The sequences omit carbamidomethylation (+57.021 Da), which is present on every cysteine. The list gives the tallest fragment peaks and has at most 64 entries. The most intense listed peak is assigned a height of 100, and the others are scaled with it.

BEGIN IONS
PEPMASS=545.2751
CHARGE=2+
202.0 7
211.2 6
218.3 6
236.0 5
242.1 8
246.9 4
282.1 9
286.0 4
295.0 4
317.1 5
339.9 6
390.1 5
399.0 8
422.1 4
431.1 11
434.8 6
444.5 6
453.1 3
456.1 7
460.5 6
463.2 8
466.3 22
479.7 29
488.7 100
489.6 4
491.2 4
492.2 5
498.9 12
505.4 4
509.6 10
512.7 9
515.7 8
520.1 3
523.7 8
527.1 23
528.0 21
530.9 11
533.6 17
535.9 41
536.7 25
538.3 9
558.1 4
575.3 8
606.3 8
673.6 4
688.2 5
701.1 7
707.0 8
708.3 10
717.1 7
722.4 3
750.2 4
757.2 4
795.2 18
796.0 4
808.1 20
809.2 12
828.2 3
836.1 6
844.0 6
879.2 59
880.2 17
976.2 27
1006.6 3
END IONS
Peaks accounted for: 390.1 is y3 +QDK | 707.0 is y6 +TTD | 808.1 is y7 +T | 879.2 is y8 +A | 976.2 is y9 +P | 488.7 is y9++ | 282.1 is b3 +LPA | 828.2 is b8 | 431.1 is y8-H2O++ | 479.7 is y9-H2O++ | 456.1 is a5 | 535.9 is precursor-H2O++ | 809.2 is y7 isotope | 880.2 is y8 isotope
Peptide call: LPATTTDQDK - secure
Modifications: none | Calculated mass: 1088.5350 Da | Error: +0.6 ppm | Matched intensity: 47% | Order not fixed by the main ion series: T5-D7, D9-K10

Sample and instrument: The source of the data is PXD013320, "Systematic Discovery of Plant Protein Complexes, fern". Sample from Ceratopteris richardii. Recorded for this sample: run type: fraction series; material: frond extract; extract: native extract, size exclusion chromatography. The sample was digested using trypsin. MS instrument: Orbitrap Fusion. The fragment scans are low resolution (about ±0.5 m/z).